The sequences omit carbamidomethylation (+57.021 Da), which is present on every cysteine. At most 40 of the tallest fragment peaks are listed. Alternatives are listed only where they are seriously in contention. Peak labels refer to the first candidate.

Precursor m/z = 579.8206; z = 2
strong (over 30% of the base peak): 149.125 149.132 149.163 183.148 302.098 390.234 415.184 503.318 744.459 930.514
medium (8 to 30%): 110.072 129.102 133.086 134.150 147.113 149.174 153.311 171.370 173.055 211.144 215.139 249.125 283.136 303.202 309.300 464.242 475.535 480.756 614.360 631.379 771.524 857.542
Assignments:
129.102,y1-H2O
147.113,y1
173.055,b2
302.098,b3
303.202,y3
390.234,y4
415.184,b4
503.318,y5
631.379,y6
744.459,y7
857.542,y8
Proposed sequence: N(+0.98)GEILQISVGK 98%
Theoretical neutral mass: 1157.6292 Da
Precursor error: -2.2 ppm
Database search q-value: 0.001
Organism: Homo sapiens
Neutral mass: 1157.627 Da
Stretches of unproven order: N1-G2, V9-G10

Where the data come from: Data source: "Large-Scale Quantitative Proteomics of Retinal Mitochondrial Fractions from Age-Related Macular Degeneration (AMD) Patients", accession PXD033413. organism=Homo sapiens. Conditions of this sample: material: retinal pigment epithelium, organelle-enriched fraction; clinical group: early AMD (Minnesota Grading System stage 2). The peptides result from digestion with trypsin. Acquisition instrument: Orbitrap Fusion Lumos.